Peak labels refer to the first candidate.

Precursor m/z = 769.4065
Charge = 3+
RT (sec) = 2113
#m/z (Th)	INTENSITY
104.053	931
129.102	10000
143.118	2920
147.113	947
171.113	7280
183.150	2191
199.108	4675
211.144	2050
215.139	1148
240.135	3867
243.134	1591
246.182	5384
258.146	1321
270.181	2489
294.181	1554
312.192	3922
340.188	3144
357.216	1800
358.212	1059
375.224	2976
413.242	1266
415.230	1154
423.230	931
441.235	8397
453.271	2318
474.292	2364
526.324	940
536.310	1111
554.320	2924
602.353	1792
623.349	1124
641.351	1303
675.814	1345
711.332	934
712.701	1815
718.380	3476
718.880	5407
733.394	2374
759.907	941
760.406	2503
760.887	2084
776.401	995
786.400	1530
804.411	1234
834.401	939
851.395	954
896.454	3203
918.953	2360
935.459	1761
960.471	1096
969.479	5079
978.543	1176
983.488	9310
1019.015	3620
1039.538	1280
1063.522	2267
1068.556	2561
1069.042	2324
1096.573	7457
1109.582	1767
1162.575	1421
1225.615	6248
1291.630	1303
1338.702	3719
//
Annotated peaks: {"y1 +K": 147.113, "y13 2+": 718.880, "y14 2+ +D": 776.401, "y17 2+ +GLD": 918.953, "y18 2+ +T": 969.479, "y19 2+ +V": 1019.015, "y20 2+ +V": 1068.556, "y20 3+": 712.701, "b2 +AV": 171.113, "b3 +V": 270.181, "b13 2+": 675.814, "b14 2+ +A": 711.332, "y1-H2O": 129.102, "y2-H2O": 258.146, "y12-NH3": 1291.630, "y18-H2O 2+": 960.471, "y21-NH3 2+": 1109.582, "a2": 143.118, "internal VVTG": 357.216}
Assignment: AVVVTGLDDKDAQAVVLAINEK plus a potassium ion in place of a proton (+37.956 Da), site not determined [40%]
Neutral mass: 2305.198 Da

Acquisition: The study's record names Cellulophaga lytica and Pseudosulfitobacter pseudonitzschiae. The peptides come from proteins digested with trypsin. For these measurements the instrument was Orbitrap Exploris 480 and fragmentation was done by HCD.